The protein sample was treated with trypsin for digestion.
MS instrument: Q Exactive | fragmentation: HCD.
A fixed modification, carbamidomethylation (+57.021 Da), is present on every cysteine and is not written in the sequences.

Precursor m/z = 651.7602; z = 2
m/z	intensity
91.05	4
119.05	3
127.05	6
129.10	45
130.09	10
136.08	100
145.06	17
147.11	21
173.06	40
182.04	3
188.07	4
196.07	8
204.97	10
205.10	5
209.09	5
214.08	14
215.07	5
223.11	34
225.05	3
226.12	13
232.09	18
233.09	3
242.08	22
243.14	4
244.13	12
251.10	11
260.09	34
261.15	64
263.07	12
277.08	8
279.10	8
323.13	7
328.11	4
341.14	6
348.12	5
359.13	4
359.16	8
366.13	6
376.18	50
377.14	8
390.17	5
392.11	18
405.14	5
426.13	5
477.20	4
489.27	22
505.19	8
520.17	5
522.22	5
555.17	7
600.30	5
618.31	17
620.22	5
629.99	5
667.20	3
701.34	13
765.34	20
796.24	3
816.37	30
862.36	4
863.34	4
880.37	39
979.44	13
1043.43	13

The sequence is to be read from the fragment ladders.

The precursor at m/z 651.7602 with charge 2+ has a neutral mass of 1301.506 Da.

y-ion ladder, read starting at the C-terminus, from H2O plus a proton (19.018):
y1 147.11: +128.09 = K
y2 261.15: +114.04 = N
y3 376.18: +115.03 = D
y4 489.27: +113.09 = L/I
y5 618.31: +129.04 = a gap consistent with E
y6 765.34: +147.03 = M(+15.99)
y7 880.37: +115.03 = D
y8 1043.43: +163.06 = Y
Taking the last y ion from MH+ leaves 259.08 = tentatively C(+57.02) + V, or M + Q, order unknown

Starting from a proton (1.007), the b series reads from the N-terminus:
b2 173.06: +172.05 = tentatively D + G, order unknown
b3 260.09: +87.03 = S

Sequence with mass gaps: <172.05>SYDM(ox)<129.04>LDNK. L stands for leucine or isoleucine, which have the same mass.

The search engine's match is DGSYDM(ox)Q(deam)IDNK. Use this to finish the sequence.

172.05 = DG (calculated 172.048)
129.04 = Q(deam) (calculated 129.043)
Total: 1301.508 Da calculated, 1301.506 Da from the precursor.

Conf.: 99%
Fragment assignments: 136.08 immonium Y | 261.15 y2 | 376.18 y3 | 129.10 y1-H2O | 173.06 b2 | 880.37 y7 | 260.09 b3 | 223.11 SY-CO internal | 816.37 y7-CH4SO | 242.08 b3-H2O | 489.27 y4 | 147.11 y1 | 765.34 y6 | 232.09 a3 | 392.11 DM(ox)Q(deam) internal | 145.06 a2 | 618.31 y5 | 701.34 y6-CH4SO | 979.44 y8-CH4SO | 1043.43 y8 | 244.13 y2-NH3 | 263.07 DM(ox) internal | 251.10 SY internal | 130.09 y1-NH3 | 505.19 DM(ox)Q(deam)I internal | 277.08 M(ox)Q(deam) internal | 359.16 y3-NH3 | 279.10 YD internal | 555.17 YDM(ox)Q(deam) internal | 366.13 SYD internal | 600.30 y5-H2O | 522.22 y8++ | 390.17 M(ox)Q(deam)I internal | 348.12 SYD-H2O internal | 426.13 YDM(ox) internal | 405.14 b4-H2O | 520.17 b5-H2O | 863.34 y7-NH3 | 862.36 y7-H2O | 243.14 y2-H2O | 233.09 SY-H2O internal | 667.20 b6-H2O | 796.24 b7-H2O